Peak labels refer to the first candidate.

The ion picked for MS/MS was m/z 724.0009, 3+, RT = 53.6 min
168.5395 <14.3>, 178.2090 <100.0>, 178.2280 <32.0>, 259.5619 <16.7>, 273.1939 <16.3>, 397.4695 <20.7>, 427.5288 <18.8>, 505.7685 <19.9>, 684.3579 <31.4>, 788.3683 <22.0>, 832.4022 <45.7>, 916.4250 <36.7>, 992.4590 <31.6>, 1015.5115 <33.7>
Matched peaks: [(832.4022, "y6"), (788.3683, "b6"), (916.4250, "b7"), (1015.5115, "b8")]
Sequences that fit:
  FVFHQEQVYC(cam)PDC(cam)AK(gg)K	probable
Modifications: carbamidomethylation on C10, carbamidomethylation on C13 and a diglycine remnant of ubiquitin on K15
Elemental formula: C96H140N26O28S2
Precursor mass error: +1.7 ppm
Precursor neutral mass: 2168.981 Da
Residues whose order the peaks leave open: F1-E6, Y9-C10, P11-K16

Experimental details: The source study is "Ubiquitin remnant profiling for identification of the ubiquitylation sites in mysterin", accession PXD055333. The analysed material came from Homo sapiens. Experimental condition: strain: HEK293T; material: cells; genotype: mysterin RING finger mutant (H4014N) overexpression; extract: K-ε-GG ubiquitin remnant peptide enrichment. Protein cleavage by trypsin. Which instrument and fragmentation? Orbitrap Fusion Lumos and HCD.